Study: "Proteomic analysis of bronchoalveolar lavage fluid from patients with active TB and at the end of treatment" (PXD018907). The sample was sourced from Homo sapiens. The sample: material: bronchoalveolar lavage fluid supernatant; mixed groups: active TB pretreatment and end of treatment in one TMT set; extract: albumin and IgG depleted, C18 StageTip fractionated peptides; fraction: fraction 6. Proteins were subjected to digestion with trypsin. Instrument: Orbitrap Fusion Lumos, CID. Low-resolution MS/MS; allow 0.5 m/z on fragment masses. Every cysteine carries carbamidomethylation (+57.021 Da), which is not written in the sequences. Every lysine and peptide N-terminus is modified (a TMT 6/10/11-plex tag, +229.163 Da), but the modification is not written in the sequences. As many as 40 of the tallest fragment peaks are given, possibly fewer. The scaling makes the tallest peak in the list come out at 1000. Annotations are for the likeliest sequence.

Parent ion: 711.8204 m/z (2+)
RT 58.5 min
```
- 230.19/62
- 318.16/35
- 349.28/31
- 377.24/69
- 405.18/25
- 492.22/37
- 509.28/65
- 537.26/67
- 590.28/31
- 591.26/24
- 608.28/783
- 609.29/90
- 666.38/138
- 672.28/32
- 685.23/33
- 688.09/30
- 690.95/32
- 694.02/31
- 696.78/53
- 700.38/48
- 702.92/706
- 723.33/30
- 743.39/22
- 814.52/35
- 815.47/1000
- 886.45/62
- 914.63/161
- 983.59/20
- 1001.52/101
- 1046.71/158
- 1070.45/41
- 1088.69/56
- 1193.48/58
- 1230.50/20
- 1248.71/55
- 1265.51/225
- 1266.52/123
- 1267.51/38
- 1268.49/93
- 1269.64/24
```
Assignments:
ion	m/z
y5	608.28
y6 +D	723.33
y8 +CY	1046.71
b1 +F	377.24
b2 +C	537.26
b3 +Y	700.38
b4 +D	815.47
b5 +V	914.63
b6 +S	1001.52
b7 +S	1088.69
b8 +C	1248.71
y2-NH3	318.16
y3-NH3	405.18
y4-NH3	492.22
y5-H2O	590.28
b6-H2O	983.59
b7-H2O	1070.45
b8-H2O	1230.50
a1	349.28
a3	672.28
prec-H2O^2	702.92
y5+i	609.29
Rank 1: FCYDVSSCR
Estimated confidence: 0.99
Theoretical neutral mass: 1421.6271 Da
Precursor error: -0.6 ppm
Explained intensity: 76%
Bonds covered: 8 of 8
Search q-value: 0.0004
Source protein: Protein LEG1 homolog (LEG1, Q6P5S2)
Protein positions: 168-176
Protein's organism: Homo sapiens
Precursor neutral mass: 1421.626 Da
Order not fixed by the main ion series: none